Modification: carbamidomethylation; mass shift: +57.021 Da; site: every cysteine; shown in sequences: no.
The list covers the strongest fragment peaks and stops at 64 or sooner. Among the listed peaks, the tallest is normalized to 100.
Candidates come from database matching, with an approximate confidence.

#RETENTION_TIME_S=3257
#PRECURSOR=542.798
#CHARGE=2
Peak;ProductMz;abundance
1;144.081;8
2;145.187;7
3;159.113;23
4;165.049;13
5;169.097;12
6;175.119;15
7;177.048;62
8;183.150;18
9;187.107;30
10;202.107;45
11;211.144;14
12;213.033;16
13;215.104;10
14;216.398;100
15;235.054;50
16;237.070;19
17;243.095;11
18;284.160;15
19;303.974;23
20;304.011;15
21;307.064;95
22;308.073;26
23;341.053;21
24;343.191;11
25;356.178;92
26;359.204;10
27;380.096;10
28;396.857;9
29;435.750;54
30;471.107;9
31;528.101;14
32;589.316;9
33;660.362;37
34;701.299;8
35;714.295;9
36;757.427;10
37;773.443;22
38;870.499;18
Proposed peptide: VDPLAIEAEK
Estimated confidence: fairly confident, 90%
Runners-up: none close
PTMs: none | Formula: C48H81N11O17 | Monoisotopic mass: 1083.5812 Da | Share of listed intensity explained: 20% | Cleavages seen: 4 of 9 | Protein's organism: Danio rerio | Measured neutral mass: 1083.581 Da | Order not shown by the fragments: V1-D2, I6-K10
Matched peaks: 589.316 [y5], 660.362 [y6], 773.443 [y7], 870.499 [y8], 435.750 [y8²⁺], 215.104 [b2], 187.107 [a2], 284.160 [a3]

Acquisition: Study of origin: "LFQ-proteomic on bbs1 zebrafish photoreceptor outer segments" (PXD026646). This sample is of Danio rerio origin. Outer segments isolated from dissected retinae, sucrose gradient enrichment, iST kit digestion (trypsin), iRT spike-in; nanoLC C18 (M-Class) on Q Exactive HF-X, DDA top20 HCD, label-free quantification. Sample details: material: photoreceptor outer segments (retina); genotype: bbs1 knockout; time: adult, 5 months; extract: sucrose gradient enriched outer segments. Enzyme used for proteolysis: trypsin. Fragmentation technique: HCD.